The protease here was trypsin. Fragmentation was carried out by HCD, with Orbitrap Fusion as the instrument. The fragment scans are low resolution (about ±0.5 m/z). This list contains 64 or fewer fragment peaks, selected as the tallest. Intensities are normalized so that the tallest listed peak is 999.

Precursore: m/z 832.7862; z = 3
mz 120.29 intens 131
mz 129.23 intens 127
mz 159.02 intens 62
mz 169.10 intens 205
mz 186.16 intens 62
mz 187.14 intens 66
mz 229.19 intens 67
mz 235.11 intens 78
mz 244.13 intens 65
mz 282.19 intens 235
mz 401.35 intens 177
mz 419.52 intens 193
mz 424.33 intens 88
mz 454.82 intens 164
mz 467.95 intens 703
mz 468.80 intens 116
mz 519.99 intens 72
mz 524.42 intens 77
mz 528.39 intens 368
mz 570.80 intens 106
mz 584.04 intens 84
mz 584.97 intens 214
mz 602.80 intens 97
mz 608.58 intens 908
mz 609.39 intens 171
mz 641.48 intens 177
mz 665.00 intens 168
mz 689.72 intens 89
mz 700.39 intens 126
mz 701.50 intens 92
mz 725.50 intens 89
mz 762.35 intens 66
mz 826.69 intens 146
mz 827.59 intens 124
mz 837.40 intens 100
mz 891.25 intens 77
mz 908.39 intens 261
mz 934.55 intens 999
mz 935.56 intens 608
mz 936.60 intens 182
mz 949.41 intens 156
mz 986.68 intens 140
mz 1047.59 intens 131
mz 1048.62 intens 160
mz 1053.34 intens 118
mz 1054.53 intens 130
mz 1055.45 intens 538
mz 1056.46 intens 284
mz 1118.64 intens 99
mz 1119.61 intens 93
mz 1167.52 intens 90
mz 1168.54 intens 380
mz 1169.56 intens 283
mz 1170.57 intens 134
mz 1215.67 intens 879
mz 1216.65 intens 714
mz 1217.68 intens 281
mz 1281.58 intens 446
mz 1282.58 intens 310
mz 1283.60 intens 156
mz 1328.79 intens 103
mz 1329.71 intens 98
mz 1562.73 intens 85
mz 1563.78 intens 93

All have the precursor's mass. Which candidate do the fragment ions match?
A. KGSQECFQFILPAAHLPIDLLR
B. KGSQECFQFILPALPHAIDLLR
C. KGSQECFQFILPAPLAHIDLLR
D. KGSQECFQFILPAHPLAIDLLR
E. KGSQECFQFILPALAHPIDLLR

B
Matched ions (b and y): 21 for A, 26 for B, 23 for C, 22 for D and 23 for E.

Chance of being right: 0.99
What each peak is:
  169.10 b2-NH3
  186.16 b2
  401.35 y3
  419.52 y7++
  454.82 b8++
  467.95 y8++
  528.39 b9++
  584.97 b10++
  608.58 y11++
  641.48 b11++
  665.00 y12++
  689.72 b12++
  700.39 y6
  725.50 b13++
  762.35 b7-H2O
  837.40 y7
  891.25 b8-NH3
  908.39 b8
  934.55 y8
  935.56 y8 isotope
  1047.59 y9
  1048.62 y18++ or b19++
  1055.45 b9
  1056.46 b9 isotope
  1118.64 y10
  1168.54 b10
  1169.56 b10 isotope
  1215.67 y11
  1216.65 y11 isotope
  1281.58 b11
  1282.58 b11 isotope
  1328.79 y12
  1329.71 y12 isotope
  1562.73 b14
  1563.78 b14 isotope